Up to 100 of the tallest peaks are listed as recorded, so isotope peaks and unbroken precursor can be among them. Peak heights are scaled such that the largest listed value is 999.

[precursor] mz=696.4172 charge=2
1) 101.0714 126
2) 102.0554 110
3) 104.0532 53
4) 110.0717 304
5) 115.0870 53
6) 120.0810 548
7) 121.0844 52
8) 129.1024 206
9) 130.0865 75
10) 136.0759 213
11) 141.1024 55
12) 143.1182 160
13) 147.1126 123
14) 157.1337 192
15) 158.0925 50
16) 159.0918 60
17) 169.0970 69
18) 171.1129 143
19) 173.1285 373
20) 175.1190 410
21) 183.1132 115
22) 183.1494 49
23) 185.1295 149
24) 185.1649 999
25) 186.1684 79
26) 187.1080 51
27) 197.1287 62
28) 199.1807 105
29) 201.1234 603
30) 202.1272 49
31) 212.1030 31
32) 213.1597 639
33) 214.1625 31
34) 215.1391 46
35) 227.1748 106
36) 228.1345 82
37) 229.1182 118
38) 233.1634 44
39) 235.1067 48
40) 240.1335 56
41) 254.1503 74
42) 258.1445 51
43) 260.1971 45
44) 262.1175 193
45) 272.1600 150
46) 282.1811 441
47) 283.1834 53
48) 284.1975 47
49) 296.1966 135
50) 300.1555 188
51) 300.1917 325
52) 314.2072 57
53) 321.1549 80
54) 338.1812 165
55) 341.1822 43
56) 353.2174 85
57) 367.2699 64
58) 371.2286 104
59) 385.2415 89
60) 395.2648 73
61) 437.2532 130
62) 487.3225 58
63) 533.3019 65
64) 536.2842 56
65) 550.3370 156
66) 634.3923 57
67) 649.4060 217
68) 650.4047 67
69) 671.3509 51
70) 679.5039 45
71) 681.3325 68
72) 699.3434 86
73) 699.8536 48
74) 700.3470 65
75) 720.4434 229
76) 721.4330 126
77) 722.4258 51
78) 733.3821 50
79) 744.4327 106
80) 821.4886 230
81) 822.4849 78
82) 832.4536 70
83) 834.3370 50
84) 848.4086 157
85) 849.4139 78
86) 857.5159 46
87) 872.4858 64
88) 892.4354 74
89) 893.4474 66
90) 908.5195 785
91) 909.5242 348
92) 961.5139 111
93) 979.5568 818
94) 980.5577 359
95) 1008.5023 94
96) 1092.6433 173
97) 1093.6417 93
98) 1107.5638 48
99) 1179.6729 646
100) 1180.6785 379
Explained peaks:
| m/z | ion |
|---|---|
| 185.16 | a2 |
| 908.52 | y9 |
| 1179.67 | y12 |
| 213.16 | b2 |
| 282.18 | b3-H2O |
| 175.12 | y1 |
| 1180.68 | y12 M+1 |
| 909.52 | y9 M+1 |
| 300.19 | b3 |
| 110.07 | Imm-H |
| 1092.64 | y11 |
| 272.16 | int SAL |
| 371.23 | b4 |
| 1093.64 | y11 M+1 |
| 353.22 | b4-H2O |
| 186.17 | a2 M+1 |
| 254.15 | int SAL-H2O |
| 240.13 | int VSA-H2O |
| 283.18 | b3-H2O M+1 |
| 258.14 | int VSA |
| 722.43 | b9-H2O |
| 158.09 | y1-NH3 |
| 214.16 | b2 M+1 |
Ranking:
1. IVSALAGAGIHARR (confidence 0.30)

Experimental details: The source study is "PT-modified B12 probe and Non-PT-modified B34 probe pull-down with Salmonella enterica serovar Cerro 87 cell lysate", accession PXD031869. This sample is of Salmonella enterica subsp. enterica serovar Cerro origin. Sample conditions: strain: Cerro 87; material: cell lysate pull-down; medium: LB; treatment: PT-modified DNA probe B12 pull-down. The protease used was trypsin. Instrument = Q Exactive.